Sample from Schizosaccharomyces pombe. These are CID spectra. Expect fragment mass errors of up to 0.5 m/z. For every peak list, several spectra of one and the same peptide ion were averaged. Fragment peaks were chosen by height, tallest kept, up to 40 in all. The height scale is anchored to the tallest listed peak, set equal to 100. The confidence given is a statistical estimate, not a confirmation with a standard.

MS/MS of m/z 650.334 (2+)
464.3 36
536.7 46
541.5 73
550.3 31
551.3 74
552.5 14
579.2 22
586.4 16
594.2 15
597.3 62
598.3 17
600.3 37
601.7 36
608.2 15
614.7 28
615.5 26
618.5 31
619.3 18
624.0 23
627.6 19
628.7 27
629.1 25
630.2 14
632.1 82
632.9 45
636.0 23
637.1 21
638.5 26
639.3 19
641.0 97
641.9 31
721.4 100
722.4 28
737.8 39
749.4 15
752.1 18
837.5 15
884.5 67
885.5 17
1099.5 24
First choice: ISSQYGLSGIM(ox)K - high
PTMs: oxidation on M11; Elemental formula: C56H94N14O19S; Intensity explained: 37%; Bonds covered: 5 of 11; Species: Schizosaccharomyces pombe
Peak labels:
464.3 36 y4
536.7 46 ?
541.5 73 ?
550.3 31 y10++
551.3 74 y5
552.5 14 ?
579.2 22 b5
586.4 16 ?
594.2 15 ?
597.3 62 ?
598.3 17 ?
600.3 37 ?
601.7 36 ?
608.2 15 ?
614.7 28 ?
615.5 26 ?
618.5 31 ?
619.3 18 ?
624.0 23 ?
627.6 19 ?
628.7 27 ?
629.1 25 ?
630.2 14 ?
632.1 82 ?
632.9 45 ?
636.0 23 ?
637.1 21 ?
638.5 26 ?
639.3 19 ?
641.0 97 p-H2O++
641.9 31 ?
721.4 100 y7
722.4 28 y7 13C
737.8 39 ?
749.4 15 b7
752.1 18 ?
837.5 15 ?
884.5 67 y8
885.5 17 y8 13C
1099.5 24 y10